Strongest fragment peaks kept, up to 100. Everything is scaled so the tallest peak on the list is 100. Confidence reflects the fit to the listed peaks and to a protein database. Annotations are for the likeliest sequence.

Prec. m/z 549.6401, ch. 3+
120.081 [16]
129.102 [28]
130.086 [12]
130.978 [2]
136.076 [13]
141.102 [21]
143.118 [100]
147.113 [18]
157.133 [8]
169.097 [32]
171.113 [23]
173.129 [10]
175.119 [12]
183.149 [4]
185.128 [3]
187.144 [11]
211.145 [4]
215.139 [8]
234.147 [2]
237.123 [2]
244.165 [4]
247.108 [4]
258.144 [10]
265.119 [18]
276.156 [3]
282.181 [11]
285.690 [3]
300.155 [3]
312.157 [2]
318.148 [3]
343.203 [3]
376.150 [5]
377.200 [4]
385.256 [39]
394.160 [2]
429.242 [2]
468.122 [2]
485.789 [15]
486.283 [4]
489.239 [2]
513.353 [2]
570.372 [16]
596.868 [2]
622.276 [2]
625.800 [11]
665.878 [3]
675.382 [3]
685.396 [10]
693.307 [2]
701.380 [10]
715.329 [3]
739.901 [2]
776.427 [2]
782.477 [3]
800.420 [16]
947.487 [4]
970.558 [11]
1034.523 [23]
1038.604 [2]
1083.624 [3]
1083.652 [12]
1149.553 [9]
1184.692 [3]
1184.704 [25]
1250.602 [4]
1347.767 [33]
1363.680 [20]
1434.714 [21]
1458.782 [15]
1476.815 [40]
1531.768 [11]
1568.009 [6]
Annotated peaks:
147.113 → y1 +K
276.156 → y2 +E
377.200 → y3 +T
701.380 → y7
429.242 → y8²⁺ +R
970.558 → y9 +I
485.789 → y9²⁺
1083.652 → y10 +I
1184.704 → y11 +T
1347.767 → y12 +Y
1476.815 → y13 +E
171.113 → b2 +GI
300.155 → b3 +E
129.102 → y1-H2O
130.086 → y1-NH3
258.144 → y2-H2O
665.878 → y12-NH3²⁺
1458.782 → y13-H2O
143.118 → a2
187.144 → internal-TI-CO
215.139 → internal-TI
237.123 → internal-YT-CO
247.108 → internal-YT-H2O
265.119 → internal-YT
376.150 → internal-EYT-H2O
394.160 → internal-EYT
136.076 → immonium Y
Best candidate: GIEYTIIRPGGLTEK [99%]
Modified residues: none
Formula: C74H123N19O23
Calculated mass: 1645.9039 Da
Bonds covered: 10 of 14
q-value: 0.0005
Neutral mass: 1645.898 Da

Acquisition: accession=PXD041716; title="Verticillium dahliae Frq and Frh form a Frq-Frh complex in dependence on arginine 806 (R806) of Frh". In terms of species, the sample is from Verticillium dahliae JR2. Sample details: strain: JR2; material: mycelium; medium: simulated xylem medium; time: 2 days; extract: GFP pull-down eluate. Cleaved with trypsin. Instrument | Q Exactive HF. Where isotope peaks gave a fragment's charge, it was converted to its singly charged m/z.